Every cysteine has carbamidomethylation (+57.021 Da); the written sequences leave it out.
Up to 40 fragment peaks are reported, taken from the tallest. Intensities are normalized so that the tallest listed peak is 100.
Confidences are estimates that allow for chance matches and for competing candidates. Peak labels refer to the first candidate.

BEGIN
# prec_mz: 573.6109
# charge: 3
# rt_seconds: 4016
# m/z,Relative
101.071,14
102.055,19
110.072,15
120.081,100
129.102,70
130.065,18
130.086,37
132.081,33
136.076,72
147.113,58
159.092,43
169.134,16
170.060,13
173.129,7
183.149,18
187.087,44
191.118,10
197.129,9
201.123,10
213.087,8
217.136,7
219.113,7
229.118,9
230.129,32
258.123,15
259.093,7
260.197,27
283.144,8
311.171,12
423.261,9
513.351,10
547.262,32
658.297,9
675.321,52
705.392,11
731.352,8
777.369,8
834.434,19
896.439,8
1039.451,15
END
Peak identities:
102.055: E immonium
120.081: F immonium
129.102: y1-H2O
130.086: y1-NH3
136.076: Y immonium
147.113: y1
159.092: W immonium
230.129: a2
258.123: b2
259.093: internal-EE
260.197: y2
423.261: y3
731.352: y11++
777.369: b6
Assignment: AWFRESFNEEYLK (very likely)
Modifications: none
Molecular formula: C81H111N19O23
Precursor error: +0.5 ppm
Intensity explained: 55%
Cleavages seen: 5 of 12
Source protein: Acid sphingomyelinase-like phosphodiesterase 3b (Smpdl3b, P58242)
Residues: 249-261
Organism: Mus musculus
Stretches of unproven order: A1-W2, F3-S6, F7-E10
Probably co-isolated: QRFDQPLEASTWLK [z=3] - b4 547.262, b5 675.321, y6 705.392, y7 834.434

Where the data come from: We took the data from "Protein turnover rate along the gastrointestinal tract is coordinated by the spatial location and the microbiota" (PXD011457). The sample material stems from Mus musculus. Sample details: fraction: SAX fraction pH 3. The peptides come from proteins digested with trypsin. Precursor fragmentation: HCD.